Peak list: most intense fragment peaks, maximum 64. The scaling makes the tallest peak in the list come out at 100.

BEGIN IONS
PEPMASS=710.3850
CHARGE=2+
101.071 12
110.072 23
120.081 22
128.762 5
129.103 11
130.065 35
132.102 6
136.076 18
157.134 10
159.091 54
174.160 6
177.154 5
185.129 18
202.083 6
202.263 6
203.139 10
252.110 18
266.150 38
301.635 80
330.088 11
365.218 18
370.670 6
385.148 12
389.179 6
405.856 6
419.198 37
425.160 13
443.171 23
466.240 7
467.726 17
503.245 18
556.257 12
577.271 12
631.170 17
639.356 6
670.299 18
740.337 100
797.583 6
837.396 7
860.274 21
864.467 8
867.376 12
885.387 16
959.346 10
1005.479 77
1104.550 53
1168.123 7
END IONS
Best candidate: NHPDLYPPAVLAL [99%]
Modified residues: none
Monoisotopic mass: 1418.7558 Da
Precursor mass error: -0.2 ppm
Matched intensity: 51%
Cleavages seen: 9 of 12
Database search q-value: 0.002
Measured neutral mass: 1418.755 Da
Fragment matches: 110.072 [imm. H] | 132.102 [y(1)+] | 136.076 [imm. Y] | 185.129 [y(2)-H2O+] | 203.139 [y(2)+] | 252.110 [b(2)+] | 266.150 [int. PPA] | 365.218 [int. PPAV] | 370.670 [b(6)++] | 419.198 [b(7)++] | 467.726 [b(8)++] | 503.245 [b(9)++] | 577.271 [b(5)+] | 740.337 [b(6)+] | 837.396 [b(7)+] | 1005.479 [b(9)+] | 1104.550 [b(10)+]

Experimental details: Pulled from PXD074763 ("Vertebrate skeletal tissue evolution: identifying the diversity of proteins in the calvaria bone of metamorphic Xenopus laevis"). The sample was taken from Xenopus laevis. Conditions of this sample: material: calvaria bone (frontoparietal); time: stage NF60 (metamorphic tadpole). Digestion of the proteins employed trypsin. Instrument used: Q Exactive HF-X. Charge deconvolution was applied to those fragments whose charge was readable.